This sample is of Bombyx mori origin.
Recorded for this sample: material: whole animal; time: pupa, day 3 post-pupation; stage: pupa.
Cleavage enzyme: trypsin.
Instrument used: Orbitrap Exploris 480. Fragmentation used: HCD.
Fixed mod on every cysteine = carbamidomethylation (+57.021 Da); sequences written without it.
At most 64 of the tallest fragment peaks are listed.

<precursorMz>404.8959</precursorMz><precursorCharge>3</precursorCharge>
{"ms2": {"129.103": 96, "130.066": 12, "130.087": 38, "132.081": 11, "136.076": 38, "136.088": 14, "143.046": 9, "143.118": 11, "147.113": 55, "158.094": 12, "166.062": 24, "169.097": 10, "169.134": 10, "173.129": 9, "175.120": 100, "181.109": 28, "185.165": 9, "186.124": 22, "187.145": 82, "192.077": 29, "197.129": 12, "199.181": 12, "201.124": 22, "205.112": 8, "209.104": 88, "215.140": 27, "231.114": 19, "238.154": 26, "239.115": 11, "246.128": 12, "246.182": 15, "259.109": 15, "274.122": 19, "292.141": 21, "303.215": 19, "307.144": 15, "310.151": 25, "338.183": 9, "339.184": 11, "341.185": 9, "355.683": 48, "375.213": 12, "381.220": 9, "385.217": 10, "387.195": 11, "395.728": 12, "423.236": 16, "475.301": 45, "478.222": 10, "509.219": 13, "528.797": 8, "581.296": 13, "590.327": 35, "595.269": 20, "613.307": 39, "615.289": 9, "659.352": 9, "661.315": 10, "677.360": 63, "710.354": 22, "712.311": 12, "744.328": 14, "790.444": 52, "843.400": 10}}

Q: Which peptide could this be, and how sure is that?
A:
#1 AHTILSDATKR (confidence 0.99)

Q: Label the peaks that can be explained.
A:
mz,ion
158.09,y1-NH3
175.12,y1
181.11,a2
209.10,b2
238.15,y4²⁺
292.14,b3-H2O
303.22,y2
310.15,b3
339.18,y6²⁺
381.22,y10³⁺
395.73,y7²⁺
423.24,b4
475.30,y4
590.33,y5
659.35,y6-H2O
677.36,y6
790.44,y7